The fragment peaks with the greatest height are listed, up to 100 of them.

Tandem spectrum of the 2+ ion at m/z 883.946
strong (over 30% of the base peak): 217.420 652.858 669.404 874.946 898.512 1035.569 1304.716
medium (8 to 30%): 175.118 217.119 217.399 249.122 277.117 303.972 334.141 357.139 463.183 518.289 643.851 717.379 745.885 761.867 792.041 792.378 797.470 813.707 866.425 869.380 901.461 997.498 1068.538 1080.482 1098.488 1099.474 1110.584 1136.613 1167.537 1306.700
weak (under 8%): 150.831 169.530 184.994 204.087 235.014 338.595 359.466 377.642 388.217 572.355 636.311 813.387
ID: FEGEPATHTQPGVQLR [very strong]
Formula: C77H119N23O25 | Cleavages seen: 10 of 15 | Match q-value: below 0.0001 | Taxon: Bos taurus | Measured neutral mass: 1765.877 Da | Order taken from the database: F1-E2, P5-A6, G12-L15
Labelled peaks: 652.858 y(12)²⁺ | 669.404 y(6) | 874.946 parent-H2O²⁺ | 898.512 y(8) | 1304.716 y(12) | 1035.569 y(9) | 797.470 y(7) | 1098.488 b(10) | 745.885 y(14)²⁺ | 643.851 y(12)-H2O²⁺ | 869.380 b(8) | 334.141 b(3) | 277.117 b(2) | 1136.613 y(10) | 175.118 y(1) | 717.379 y(13)²⁺ | 249.122 a(2) | 518.289 y(9)²⁺ | 1080.482 b(10)-H2O | 463.183 b(4) | 636.311 int. PATHTQ | 572.355 y(5)

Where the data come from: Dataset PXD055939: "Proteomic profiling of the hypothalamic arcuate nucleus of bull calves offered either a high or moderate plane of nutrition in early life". Derived from Bos taurus. Sample details: material: hypothalamic arcuate nucleus. Digested with trypsin. Instrument: Q Exactive HF (fragmentation by HCD).